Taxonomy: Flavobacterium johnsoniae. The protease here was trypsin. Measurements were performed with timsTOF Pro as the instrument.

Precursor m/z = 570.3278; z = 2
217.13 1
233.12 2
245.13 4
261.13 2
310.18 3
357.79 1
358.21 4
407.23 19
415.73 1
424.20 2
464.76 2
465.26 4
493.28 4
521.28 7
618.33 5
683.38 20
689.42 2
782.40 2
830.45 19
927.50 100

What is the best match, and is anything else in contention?
1. IVPFIYPYK (secure, 99%)

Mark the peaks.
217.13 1 ?
233.12 2 ?
245.13 4 int. PF
261.13 2 ?
310.18 3 y2
357.79 1 ?
358.21 4 int. PFI
407.23 19 y3
415.73 1 y6^2+
424.20 2 ?
464.76 2 ?
465.26 4 ?
493.28 4 ?
521.28 7 int. PFIY
618.33 5 int. PFIYP
683.38 20 y5
689.42 2 ?
782.40 2 ?
830.45 19 y6
927.50 100 y7

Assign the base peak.
For m/z 927.50, the assignment is y7: the last 7 residues (PFIYPYK), charge 1+.

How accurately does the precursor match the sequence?
Using the theoretical m/z of 570.3286, one obtains an error of -1.4 ppm.

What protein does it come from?
ATP-binding cassette, subfamily B, MsbA (SAMN05444388_10396, A0A1M5KJ47), residues 7 to 15; number of other genes with the same peptide: 1.